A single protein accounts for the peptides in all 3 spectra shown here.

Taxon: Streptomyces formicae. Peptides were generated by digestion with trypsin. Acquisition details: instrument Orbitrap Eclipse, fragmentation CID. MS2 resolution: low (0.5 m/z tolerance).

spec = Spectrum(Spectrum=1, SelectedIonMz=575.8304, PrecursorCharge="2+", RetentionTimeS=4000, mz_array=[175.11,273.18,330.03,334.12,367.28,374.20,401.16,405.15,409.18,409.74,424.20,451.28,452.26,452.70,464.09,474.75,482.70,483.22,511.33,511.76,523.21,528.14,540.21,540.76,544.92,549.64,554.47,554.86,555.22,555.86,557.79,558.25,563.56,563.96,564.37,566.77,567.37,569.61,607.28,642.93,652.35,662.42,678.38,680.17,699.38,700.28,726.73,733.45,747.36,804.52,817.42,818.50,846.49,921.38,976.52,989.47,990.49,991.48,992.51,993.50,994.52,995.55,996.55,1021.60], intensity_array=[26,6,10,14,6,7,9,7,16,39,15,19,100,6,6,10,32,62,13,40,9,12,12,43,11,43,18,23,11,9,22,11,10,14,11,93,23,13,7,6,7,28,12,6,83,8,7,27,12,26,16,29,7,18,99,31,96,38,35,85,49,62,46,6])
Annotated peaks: 175.11 = y1 | 699.38 = y7 | 452.26 = b1 | 662.42 = b3 | 733.45 = b4 | 804.52 = b5 | 976.52 = b7 | 273.18 = y2-NH3 | 401.16 = y4-NH3 | 424.20 = a1 | 566.77 = parent-H2O++ | 700.28 = y7 isotope
Putative IDs:
  (+304.21)-FPLAAGDR (prob. 99%)

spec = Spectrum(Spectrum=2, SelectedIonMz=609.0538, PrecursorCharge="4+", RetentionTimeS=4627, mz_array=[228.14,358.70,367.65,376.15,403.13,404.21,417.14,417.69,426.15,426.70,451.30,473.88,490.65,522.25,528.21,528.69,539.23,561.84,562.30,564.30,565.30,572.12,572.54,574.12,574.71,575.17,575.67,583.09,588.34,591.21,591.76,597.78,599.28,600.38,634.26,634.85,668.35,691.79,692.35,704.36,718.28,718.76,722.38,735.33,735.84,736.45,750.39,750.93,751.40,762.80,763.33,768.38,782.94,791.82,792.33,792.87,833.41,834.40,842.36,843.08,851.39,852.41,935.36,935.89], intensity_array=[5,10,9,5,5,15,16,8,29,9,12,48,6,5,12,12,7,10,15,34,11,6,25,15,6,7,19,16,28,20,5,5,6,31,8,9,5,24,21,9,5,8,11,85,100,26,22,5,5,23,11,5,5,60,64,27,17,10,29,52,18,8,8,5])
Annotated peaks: 539.23 = y5 | 668.35 = y6 | 634.26 = y11++ | 735.84 = y13++ | 792.33 = y14++ | 842.36 = y15++ | 935.36 = y16++ | 404.21 = b1 | 564.30 = b2 | 750.39 = b3 | 851.39 = b4 | 782.94 = y14-H2O++ | 722.38 = a3 | 691.79 = y12++ or b9-H2O++ | 833.41 = b4-H2O or y15-H2O++ | 565.30 = b2 isotope | 852.41 = b4 isotope
Putative IDs:
  (+304.21)-VC(+57.02)WTLSDAYHEVEGGHIR (prob. 99%)

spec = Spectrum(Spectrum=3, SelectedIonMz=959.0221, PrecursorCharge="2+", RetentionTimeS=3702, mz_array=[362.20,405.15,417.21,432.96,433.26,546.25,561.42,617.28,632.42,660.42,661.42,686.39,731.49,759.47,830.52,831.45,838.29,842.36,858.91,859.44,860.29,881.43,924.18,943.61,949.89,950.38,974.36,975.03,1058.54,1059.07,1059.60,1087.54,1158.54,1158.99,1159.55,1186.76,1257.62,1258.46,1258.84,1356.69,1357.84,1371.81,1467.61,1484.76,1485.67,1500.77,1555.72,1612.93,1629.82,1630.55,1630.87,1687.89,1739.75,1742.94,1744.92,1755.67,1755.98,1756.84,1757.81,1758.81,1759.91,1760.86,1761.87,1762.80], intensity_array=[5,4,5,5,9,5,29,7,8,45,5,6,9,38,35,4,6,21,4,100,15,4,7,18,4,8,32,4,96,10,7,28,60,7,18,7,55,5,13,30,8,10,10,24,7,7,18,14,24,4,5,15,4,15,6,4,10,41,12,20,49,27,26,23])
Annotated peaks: 417.21 = y3 | 546.25 = y4 | 617.28 = y5 | 859.44 = y7 | 974.36 = y8 | 1087.54 = y9 | 1158.54 = y10 | 1257.62 = y11 | 1356.69 = y12 | 1484.76 = y13 | 1555.72 = y14 | 362.20 = b1 | 433.26 = b2 | 561.42 = b3 | 660.42 = b4 | 759.47 = b5 | 830.52 = b6 | 943.61 = b7 | 1058.54 = b8 | 1186.76 = b9 | 1371.81 = b11 | 1500.77 = b12 | 1629.82 = b13 | 1742.94 = b14 | 842.36 = y7-NH3 | 405.15 = a2 | 632.42 = a4 | 731.49 = a5 or y6 | 661.42 = b4 isotope | 831.45 = b6 isotope | 860.29 = y7 isotope | 1258.46 = y11 isotope | 1357.84 = y12 isotope | 1485.67 = y13 isotope
Putative IDs:
  (+304.21)-GAQVVALDQNAEEIR (prob. 99%)

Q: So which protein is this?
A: Putative methyltransferase (KY5_2382c, A0A291Q6J2).

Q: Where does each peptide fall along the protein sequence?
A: FPLAAGDR (9-16), GAQVVALDQNAEEIR (35-49), VCWTLSDAYHEVEGGHIR (131-148).

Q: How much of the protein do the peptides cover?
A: 16% (41 of 250 residues).